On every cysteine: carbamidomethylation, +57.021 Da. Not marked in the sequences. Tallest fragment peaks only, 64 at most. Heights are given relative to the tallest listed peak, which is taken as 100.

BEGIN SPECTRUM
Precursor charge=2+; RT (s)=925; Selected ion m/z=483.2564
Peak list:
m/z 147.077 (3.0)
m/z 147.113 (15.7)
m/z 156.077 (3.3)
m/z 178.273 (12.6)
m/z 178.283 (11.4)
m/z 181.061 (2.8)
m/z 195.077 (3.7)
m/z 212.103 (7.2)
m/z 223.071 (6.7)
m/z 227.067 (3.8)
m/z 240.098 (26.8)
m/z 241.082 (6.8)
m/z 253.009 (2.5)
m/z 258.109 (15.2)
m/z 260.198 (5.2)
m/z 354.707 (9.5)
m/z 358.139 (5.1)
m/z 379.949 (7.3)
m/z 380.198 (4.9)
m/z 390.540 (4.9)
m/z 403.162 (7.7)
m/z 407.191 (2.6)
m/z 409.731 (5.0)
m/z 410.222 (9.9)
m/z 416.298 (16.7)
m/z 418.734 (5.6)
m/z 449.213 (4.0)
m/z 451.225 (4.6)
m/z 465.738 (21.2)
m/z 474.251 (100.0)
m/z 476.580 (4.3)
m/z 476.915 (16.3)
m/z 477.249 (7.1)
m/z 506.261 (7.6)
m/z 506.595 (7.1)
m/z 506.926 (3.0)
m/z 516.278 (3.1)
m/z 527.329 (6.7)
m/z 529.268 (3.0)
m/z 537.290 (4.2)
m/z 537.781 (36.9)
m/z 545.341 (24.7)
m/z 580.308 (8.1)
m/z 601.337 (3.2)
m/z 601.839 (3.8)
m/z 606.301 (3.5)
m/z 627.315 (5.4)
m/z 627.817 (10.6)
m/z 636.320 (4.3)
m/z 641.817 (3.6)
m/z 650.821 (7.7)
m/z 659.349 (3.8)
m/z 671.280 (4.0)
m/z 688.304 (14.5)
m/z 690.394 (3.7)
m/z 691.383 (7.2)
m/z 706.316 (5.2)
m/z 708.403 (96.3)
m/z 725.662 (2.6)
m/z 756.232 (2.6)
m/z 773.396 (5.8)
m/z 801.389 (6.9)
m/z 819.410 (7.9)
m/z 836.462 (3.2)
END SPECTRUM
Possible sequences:
- EQYERLK, probability 99%
Mods: none | Molecular formula: C42H68N12O14 | Theoretical neutral mass: 964.4978 Da | Error: +0.5 ppm | Explained intensity: 60% | Bond coverage: 6 of 6 | Order taken from the database: none
Fragment matches:
147.113 y1
240.098 b2-H2O
241.082 b2-NH3
258.109 b2
260.198 y2
354.707 y5++
403.162 b3-H2O
409.731 y6-H2O++
410.222 y6-NH3++
416.298 y3
418.734 y6++
449.213 int. YER
474.251 p-H2O++
527.329 y4-H2O
545.341 y4
688.304 b5-H2O
690.394 y5-H2O
691.383 y5-NH3
706.316 b5
708.403 y5
801.389 b6-H2O
819.410 b6
836.462 y6

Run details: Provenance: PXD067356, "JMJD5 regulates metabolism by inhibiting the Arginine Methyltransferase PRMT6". The study's record names Homo sapiens and Mus musculus. PAC digest on HILIC beads (KingFisher) with trypsin; nanoLC on 25 cm Aurora C18 column, 70 min gradient; Orbitrap Fusion Lumos, DIA mode (45 windows). Recorded for this sample: genotype: JMJD5 wild type. The digest was prepared with trypsin. Fragmentation: HCD; instrument: Orbitrap Fusion Lumos.